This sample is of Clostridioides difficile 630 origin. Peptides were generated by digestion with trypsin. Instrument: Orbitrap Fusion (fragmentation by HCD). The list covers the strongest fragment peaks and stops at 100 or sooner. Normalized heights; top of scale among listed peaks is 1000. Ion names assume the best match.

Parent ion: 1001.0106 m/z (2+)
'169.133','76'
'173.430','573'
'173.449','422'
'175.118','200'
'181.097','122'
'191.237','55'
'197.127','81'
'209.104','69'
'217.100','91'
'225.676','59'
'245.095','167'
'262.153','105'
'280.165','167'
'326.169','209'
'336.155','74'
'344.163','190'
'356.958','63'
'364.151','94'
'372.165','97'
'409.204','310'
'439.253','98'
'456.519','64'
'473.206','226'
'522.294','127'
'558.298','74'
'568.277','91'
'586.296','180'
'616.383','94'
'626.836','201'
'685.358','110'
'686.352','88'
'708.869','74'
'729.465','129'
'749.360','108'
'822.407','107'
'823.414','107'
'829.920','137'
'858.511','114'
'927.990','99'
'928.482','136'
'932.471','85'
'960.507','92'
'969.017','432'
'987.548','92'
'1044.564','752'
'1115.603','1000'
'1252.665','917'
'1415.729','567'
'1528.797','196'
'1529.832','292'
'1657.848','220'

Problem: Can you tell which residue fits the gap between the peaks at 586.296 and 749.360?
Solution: The gap is 163.064, which matches tyrosine (Y), residue mass 163.063.

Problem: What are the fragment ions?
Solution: 1115.603 -> y10; 1252.665 -> y11; 1044.564 -> y9; 1415.729 -> y12; 473.206 -> b4; 1657.848 -> y14; 326.169 -> int PVE; 626.836 -> y11^2+; 175.118 -> y1; 1528.797 -> y13; 344.163 -> b3; 586.296 -> b5; 280.165 -> b3-CH4SO; 245.095 -> b2; 729.465 -> y6; 522.294 -> b5-CH4SO; 181.097 -> b2-CH4SO; 858.511 -> y7; 685.358 -> b6-CH4SO; 749.360 -> b6; 439.253 -> int PVEL; 372.165 -> int YHA; 616.383 -> y5; 987.548 -> y8; 568.277 -> b5-H2O; 217.100 -> a2; 197.127 -> int PV; 169.133 -> int PV-CO; 558.298 -> y10^2+; 209.104 -> int HA

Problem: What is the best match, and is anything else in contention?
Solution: M(ox)PVELYHAGEEITQLVR
Reliability: 99%

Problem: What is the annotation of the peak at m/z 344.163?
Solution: At m/z 344.163: b3, corresponding to the first 3 residues (MPV), charge 1+.